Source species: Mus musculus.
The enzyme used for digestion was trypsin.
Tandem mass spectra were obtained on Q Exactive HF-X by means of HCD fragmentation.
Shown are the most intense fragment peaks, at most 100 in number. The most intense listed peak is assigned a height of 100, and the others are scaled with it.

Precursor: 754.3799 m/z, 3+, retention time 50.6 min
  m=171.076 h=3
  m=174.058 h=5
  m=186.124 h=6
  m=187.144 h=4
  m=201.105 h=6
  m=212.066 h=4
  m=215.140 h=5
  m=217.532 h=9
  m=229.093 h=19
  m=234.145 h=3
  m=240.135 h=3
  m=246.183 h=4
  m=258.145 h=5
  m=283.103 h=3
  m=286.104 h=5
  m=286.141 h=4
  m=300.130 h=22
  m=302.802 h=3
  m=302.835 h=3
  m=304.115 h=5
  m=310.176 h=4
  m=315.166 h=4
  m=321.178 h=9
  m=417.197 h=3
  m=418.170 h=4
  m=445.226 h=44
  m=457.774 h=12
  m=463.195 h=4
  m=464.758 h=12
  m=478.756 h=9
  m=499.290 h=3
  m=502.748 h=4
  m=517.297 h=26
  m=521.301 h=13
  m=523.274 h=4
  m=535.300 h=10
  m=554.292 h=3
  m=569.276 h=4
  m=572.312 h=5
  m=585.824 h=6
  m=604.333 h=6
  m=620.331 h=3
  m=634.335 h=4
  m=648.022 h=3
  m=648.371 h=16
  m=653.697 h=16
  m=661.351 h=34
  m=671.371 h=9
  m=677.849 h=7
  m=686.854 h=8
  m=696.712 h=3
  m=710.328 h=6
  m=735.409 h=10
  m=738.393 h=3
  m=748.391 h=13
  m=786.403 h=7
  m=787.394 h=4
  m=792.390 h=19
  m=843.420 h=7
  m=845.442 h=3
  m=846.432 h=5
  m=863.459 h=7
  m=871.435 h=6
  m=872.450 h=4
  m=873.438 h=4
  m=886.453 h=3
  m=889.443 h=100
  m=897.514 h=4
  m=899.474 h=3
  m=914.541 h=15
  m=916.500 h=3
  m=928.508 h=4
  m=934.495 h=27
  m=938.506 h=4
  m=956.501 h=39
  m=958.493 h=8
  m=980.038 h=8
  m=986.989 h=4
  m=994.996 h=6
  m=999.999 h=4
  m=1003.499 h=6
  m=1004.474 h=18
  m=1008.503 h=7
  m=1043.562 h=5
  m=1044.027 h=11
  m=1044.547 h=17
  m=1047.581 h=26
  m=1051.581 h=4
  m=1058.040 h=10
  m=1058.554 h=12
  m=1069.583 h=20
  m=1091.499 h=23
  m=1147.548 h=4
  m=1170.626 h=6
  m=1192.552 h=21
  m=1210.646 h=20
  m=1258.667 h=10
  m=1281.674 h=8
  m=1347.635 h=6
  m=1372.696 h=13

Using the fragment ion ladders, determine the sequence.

Precursor at m/z 754.3799 and 3+, hence neutral mass 2260.118 Da.

Take water plus a proton (19.018) as the start and read the y series from the C-terminus:
y2 234.145: +215.127 = a mass that would fit K + S
y3 321.178: +87.033 = S
y5 517.297: +196.119 = a mass that would fit P + V
y6 604.333: +87.036 = S
y7 661.351: +57.018 = G
y8 792.390: +131.039 = M
y9 889.443: +97.053 = P
y10 1004.474: +115.031 = D
y11 1091.499: +87.025 = S
y12 1192.552: +101.053 = T
Mass difference, last y ion to MH+: 1068.57 = an unassigned stretch

b ladder, read from the N-terminal end, beginning with a proton (1.007):
b2 186.124: +185.117 = a mass that would fit G + K
b3 315.166: +129.042 = E
b5 572.312: +257.146 = a mass that would fit E + K, or R + T
b6 671.371: +99.059 = V
b7 786.403: +115.032 = D
b8 843.420: +57.017 = G
b9 956.501: +113.081 = L/I
b10 1069.583: +113.082 = L/I
b11 1170.626: +101.043 = T
b13 1372.696: +202.070 = a mass that would fit A + M, or C + V, or D + S

Result: [185.117]E[257.146]VDGLLTSDPMGS[196.119]S[215.127], incomplete where a mass is shown. Each L may be isoleucine.

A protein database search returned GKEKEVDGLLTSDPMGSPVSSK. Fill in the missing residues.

185.117 Da is GK, whose residues add up to 185.116.
257.146 Da is KE, whose residues add up to 257.138.
196.119 Da is PV, whose residues add up to 196.121.
215.127 Da is SK, whose residues add up to 215.127.
The peptide's calculated mass is 2260.126 Da.

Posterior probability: 99%
Peak annotations:
889.443: y9
445.226: y9++
956.501: b9
661.351: y7
517.297: y5
1091.499: y11
1192.552: y12
1069.583: b10
792.390: y8
1004.474: y10
1372.696: b13
748.391: precursor-H2O+++
535.300: b10++
321.178: y3
478.756: b9++
671.371: b6
686.854: b13++
786.403: b7
677.849: b13-H2O++
843.420: b8
871.435: y9-H2O
585.824: b11++
186.124: b2
604.333: y6
1170.626: b11
286.104: TSD-H2O internal
304.115: TSD internal
572.312: b5
258.145: KE internal
215.140: LT internal
928.508: a9
502.748: y10++
938.506: b9-H2O
569.276: PMGSPV internal
187.144: LT-CO internal
286.141: DGL internal
315.166: b3
1051.581: b10-H2O
234.145: y2
240.135: KE-H2O internal
499.290: y5-H2O
554.292: b5-H2O
620.331: b12-H2O++
417.197: LTSD internal